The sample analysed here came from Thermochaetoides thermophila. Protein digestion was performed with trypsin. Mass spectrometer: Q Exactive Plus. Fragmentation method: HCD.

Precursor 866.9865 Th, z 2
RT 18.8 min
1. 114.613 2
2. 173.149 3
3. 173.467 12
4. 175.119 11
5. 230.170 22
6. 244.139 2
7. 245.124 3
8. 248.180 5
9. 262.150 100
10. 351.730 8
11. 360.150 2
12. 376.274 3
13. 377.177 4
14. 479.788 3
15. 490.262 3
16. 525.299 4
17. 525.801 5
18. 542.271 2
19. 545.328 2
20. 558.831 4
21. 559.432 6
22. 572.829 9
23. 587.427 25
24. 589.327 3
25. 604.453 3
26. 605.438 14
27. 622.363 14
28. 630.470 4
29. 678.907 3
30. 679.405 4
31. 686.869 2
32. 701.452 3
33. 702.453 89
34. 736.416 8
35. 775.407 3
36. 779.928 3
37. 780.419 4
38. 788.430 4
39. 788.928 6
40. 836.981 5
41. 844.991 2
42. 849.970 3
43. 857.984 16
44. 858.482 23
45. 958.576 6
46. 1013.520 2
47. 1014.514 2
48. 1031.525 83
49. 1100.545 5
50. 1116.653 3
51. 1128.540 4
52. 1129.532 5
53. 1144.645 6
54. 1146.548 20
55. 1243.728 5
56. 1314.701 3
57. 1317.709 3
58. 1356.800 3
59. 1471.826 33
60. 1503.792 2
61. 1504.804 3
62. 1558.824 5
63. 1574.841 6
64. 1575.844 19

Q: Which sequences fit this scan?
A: (tmt)-K(tmt)N(deam)GAQWVIDSR - 99%

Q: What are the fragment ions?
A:
175.119 → y1
262.150 → y2
377.177 → y3
490.262 → y4
589.327 → y5
775.407 → y6
1031.525 → y9
1146.548 → y10
587.427 → b1
702.453 → b2
958.576 → b5
479.788 → b5^2
1144.645 → b6
572.829 → b6^2
1243.728 → b7
622.363 → b7^2
1356.800 → b8
678.907 → b8^2
1471.826 → b9
736.416 → b9^2
779.928 → b10^2
244.139 → y2-18
245.124 → y2-17
360.150 → y3-17
1013.520 → y9-18
1128.540 → y10-18
1129.532 → y10-17
559.432 → a1
1116.653 → a6
857.984 → precursor-18^2
858.482 → precursor-17^2
230.170 → whole tag
679.405 → b8^2 13C

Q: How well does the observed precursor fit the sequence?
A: Calculated m/z: 866.9910; error: -5.1 ppm.

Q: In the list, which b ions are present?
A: b1, b2, b5, b6, b7, b8, b9 and b10.